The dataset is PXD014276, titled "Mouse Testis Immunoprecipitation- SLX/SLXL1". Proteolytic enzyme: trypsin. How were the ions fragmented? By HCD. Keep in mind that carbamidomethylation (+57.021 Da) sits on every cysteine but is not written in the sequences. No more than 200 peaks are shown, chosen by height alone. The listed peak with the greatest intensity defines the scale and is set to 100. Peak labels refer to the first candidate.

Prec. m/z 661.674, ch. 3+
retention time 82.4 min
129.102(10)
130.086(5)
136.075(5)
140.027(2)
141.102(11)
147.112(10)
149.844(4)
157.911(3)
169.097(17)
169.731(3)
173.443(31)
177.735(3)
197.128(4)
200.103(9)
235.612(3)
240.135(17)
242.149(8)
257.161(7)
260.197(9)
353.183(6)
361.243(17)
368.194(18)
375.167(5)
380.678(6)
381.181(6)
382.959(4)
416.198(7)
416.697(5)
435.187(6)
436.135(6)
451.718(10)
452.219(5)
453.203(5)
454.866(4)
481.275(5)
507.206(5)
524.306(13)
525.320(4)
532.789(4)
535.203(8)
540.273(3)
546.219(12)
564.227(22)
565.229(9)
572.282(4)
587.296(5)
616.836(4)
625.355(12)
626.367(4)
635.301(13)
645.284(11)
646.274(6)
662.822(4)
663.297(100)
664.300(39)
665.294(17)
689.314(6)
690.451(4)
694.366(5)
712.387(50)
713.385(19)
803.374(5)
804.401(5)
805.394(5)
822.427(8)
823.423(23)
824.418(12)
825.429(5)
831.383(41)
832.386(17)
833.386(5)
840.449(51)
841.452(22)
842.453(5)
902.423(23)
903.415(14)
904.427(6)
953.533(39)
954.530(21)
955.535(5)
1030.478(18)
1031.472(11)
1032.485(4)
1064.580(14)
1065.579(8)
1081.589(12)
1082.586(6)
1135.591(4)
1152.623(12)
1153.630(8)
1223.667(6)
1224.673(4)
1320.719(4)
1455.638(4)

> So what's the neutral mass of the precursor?
It comes to 1982.000 Da, via (m/z − 1.00728) × 3.

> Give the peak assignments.
y1 +K at 147.112; y2 +L at 260.197; y3 +T at 361.243; y4 +Y at 524.306; y5 +T at 625.355; y6 +S at 712.387; y7 +Q at 840.449; y8 +L at 953.533; y9 +Q at 1081.589; y10 +A at 1152.623; y11 +A at 1223.667; y12 +P at 1320.719; b5 at 564.227; b6 +V at 663.297; b7++ +P at 380.678; b8 +A at 831.383; b8++ at 416.198; b9 +A at 902.423; b9++ at 451.718; b10 +Q at 1030.478; b11++ +L at 572.282; y1-H2O at 129.102; y1-NH3 at 130.086; y6-H2O at 694.366; y7-H2O at 822.427; y7-NH3 at 823.423; y9-NH3++ at 532.789; y10-NH3 at 1135.591; b5-H2O at 546.219; b6-H2O at 645.284; b6-NH3 at 646.274; b15-NH3++ at 803.374; a6 at 635.301; int PA-CO at 141.102; int PA at 169.097; int VP at 197.128; int AQ at 200.103; int PAA at 240.135; int QL at 242.149; int PAAQ at 368.194; int GSMV at 375.167; int CGSM at 436.135; int PAAQL at 481.275; imm(Y) at 136.075; b8++ M+1 at 416.697; b9++ M+1 at 452.219; b5 M+1 at 565.229; b6 M+1 at 664.300; y6 M+1 at 713.385; b8 M+1 at 832.386; b8 M+2 at 833.386; y7 M+1 at 841.452; y7 M+2 at 842.453; y8 M+1 at 954.530; y8 M+2 at 955.535; b10 M+1 at 1031.472; y9 M+1 at 1082.586; y10 M+1 at 1153.630; y11 M+1 at 1224.673

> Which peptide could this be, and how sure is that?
{"KCGSMVPAAQLQSTYTLK": "99%"}

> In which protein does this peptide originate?
Tudor domain-containing protein 6 (Tdrd6, F2Z429), residues 2010 to 2027.